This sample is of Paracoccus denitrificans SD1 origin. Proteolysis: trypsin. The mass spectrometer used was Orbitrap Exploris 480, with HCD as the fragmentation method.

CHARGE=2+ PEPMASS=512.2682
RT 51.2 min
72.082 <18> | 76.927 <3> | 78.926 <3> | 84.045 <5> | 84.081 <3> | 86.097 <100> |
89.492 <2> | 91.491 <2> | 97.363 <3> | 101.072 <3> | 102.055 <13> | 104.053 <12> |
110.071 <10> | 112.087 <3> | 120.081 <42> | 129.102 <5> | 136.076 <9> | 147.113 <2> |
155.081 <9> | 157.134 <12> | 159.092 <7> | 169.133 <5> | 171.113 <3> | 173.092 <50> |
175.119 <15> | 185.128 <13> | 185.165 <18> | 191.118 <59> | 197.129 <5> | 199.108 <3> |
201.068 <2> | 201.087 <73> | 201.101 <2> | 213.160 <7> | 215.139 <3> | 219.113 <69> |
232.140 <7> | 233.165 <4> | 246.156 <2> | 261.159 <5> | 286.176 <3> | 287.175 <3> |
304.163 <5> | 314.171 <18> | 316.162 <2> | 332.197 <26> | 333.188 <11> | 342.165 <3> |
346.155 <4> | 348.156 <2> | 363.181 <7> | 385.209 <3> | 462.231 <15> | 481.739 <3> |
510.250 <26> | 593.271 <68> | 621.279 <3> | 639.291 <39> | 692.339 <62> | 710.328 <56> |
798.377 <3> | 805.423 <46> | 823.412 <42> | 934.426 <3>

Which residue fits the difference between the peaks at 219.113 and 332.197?
The residue mass of leucine or isoleucine (L/I) is 113.084, which matches the gap of 113.084.

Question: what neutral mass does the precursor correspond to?
Result 1022.522 Da; calc: (m/z − 1.00728) × 2.

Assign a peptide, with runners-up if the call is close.
AFLVMESAR (99%)

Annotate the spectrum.
immonium L/I 86.097; b2 219.113; y5 593.271; y6 692.339; a2 191.118; y7 805.423; immonium F 120.081; b3 332.197; internal-LV-CO 185.165; immonium V 72.082; y1 175.119; y4 462.231; immonium E 102.055; immonium M 104.053; y3 333.188; internal-LV 213.160; immonium E-H2O 84.045; internal-FL 261.159; internal-FL-CO 233.165; immonium R-NH3 112.087; y2 246.156; b2-H2O 201.101; y3-NH3 316.162